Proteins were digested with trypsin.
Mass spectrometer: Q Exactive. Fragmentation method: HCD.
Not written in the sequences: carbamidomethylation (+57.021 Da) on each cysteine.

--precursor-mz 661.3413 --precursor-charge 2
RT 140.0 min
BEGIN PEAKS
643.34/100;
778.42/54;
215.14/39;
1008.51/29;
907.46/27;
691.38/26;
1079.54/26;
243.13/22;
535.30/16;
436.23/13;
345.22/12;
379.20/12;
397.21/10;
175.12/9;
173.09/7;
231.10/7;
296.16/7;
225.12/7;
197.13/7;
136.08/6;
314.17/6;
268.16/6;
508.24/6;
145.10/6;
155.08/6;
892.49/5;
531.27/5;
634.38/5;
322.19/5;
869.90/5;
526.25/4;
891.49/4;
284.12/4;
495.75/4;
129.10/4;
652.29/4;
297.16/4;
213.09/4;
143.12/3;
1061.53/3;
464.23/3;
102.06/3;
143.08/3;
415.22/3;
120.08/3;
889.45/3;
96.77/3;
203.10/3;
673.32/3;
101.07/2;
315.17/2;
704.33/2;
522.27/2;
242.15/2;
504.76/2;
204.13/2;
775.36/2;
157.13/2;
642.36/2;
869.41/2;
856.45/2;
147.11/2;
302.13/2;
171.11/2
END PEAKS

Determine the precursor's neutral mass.
First m/z − 1.00728, then × 2: 1320.668 Da.

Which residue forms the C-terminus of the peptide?
The residue is arginine (R).

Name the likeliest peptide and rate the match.
ELATESGVVNFR 0.99

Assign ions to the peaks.
102.06 → a1+
120.08 → F immonium
145.10 → AT-CO internal
155.08 → AT-H2O internal
173.09 → AT internal
175.12 → y1+
203.10 → TE-CO internal
213.09 → TE-H2O internal
215.14 → a2+
225.12 → b2-H2O+
231.10 → TE internal
243.13 → b2+
284.12 → ATE-H2O internal
296.16 → b3-H2O+
302.13 → ATE internal
314.17 → b3+
322.19 → y2+
397.21 → b4-H2O+
415.22 → b4+
436.23 → y3+
495.75 → y9-H2O++
504.76 → y9++
526.25 → b5-H2O+
531.27 → y10-H2O++
535.30 → y4+
691.38 → y6+
778.42 → y7+
889.45 → y8-H2O+
907.46 → y8+
1008.51 → y9+
1061.53 → y10-H2O+
1079.54 → y10+